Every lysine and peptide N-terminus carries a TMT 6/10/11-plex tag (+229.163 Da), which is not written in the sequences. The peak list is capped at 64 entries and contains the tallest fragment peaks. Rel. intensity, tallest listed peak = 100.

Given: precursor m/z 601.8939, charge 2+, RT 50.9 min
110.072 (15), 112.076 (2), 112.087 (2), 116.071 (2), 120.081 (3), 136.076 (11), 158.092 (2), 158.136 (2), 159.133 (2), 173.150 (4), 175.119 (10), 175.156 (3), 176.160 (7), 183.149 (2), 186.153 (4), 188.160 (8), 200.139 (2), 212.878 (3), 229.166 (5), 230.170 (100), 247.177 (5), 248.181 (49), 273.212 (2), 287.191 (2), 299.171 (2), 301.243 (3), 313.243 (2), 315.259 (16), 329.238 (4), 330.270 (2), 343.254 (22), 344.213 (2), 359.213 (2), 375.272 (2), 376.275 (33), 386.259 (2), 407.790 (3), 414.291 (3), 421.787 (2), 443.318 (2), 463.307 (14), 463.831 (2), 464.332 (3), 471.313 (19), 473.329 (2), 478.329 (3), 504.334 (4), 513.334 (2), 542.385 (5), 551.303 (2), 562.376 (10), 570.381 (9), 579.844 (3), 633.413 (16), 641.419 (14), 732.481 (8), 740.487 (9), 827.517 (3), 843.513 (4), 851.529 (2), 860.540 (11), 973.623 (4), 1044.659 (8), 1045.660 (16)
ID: IQVAVSK
Estimated confidence: very strong
Modified residues: only the fixed ones | Formula: C49[13C]8H101N11[15N]2O14 | Mass error: -5.6 ppm | Share of listed intensity explained: 57% | Bonds covered: 6 of 6 | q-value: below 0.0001 | From protein: Titin (TTN, A0A5F5PKC5) | Protein's organism: Equus caballus | Observed mass: 1201.773 Da
Ion assignments: whole tag = 230.17; int QVA = 299.17; a1 = 315.26; b1 = 343.25; y1 = 376.28; a2 = 443.32; y2 = 463.31; b2 = 471.31; a3 = 542.39; y3 = 562.38; b3 = 570.38; y4 = 633.41; b4 = 641.42; y5 = 732.48; b5 = 740.49; b6 = 827.52; y6-NH3 = 843.51; y6 = 860.54

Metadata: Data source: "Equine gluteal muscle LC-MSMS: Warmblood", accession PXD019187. Sample species: Equus caballus. Sample conditions: strain: Warmblood; material: gluteus medius muscle; mixed groups: myofibrillar myopathy and control horses in one TMT10 set; extract: RIPA buffer protein extract, tryptic peptides. The protease used was trypsin. Recorded on Q Exactive HF.